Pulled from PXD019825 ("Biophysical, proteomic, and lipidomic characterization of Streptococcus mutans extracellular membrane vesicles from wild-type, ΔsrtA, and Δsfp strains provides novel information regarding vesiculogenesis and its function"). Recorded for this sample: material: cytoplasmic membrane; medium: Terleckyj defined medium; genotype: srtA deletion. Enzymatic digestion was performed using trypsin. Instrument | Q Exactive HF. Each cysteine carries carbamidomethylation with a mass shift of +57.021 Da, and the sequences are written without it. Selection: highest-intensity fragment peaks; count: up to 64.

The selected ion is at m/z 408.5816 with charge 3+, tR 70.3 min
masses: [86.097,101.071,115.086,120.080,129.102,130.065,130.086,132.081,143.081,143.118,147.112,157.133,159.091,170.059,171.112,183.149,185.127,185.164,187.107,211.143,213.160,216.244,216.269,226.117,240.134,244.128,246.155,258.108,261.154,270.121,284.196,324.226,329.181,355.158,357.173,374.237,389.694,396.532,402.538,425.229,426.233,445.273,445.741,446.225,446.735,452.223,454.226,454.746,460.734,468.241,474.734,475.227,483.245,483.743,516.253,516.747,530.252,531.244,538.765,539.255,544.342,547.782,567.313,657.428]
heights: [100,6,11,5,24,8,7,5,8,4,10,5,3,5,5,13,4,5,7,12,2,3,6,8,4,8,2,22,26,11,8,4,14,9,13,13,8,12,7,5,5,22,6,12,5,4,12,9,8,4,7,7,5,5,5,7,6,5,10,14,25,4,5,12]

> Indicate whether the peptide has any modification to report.
No, none.

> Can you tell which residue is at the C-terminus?
Lysine, K.

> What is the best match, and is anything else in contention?
AADVPIIVAINK
Probability correct: 0.99
Other candidates: none

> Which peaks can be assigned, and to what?
m/z 86.097: immonium L/I
m/z 115.086: a2
m/z 129.102: y1-H2O
m/z 130.086: y1-NH3
m/z 143.081: b2
m/z 143.118: VA-CO internal
m/z 147.112: y1
m/z 157.133: AI-CO internal
m/z 171.112: VA internal
m/z 183.149: PI-CO internal
m/z 185.127: AI internal
m/z 185.164: IV-CO internal
m/z 211.143: PI internal
m/z 213.160: IV internal
m/z 244.128: y2-NH3
m/z 258.108: b3
m/z 261.154: y2
m/z 284.196: IVA internal
m/z 324.226: PII internal
m/z 329.181: a4
m/z 357.173: b4
m/z 374.237: y3
m/z 426.233: a5
m/z 445.273: y4
m/z 454.226: b5
m/z 544.342: y5
m/z 567.313: b6
m/z 657.428: y6

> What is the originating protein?
Translation initiation factor IF-2 (infB, Q8DVP9), residues 517 to 528.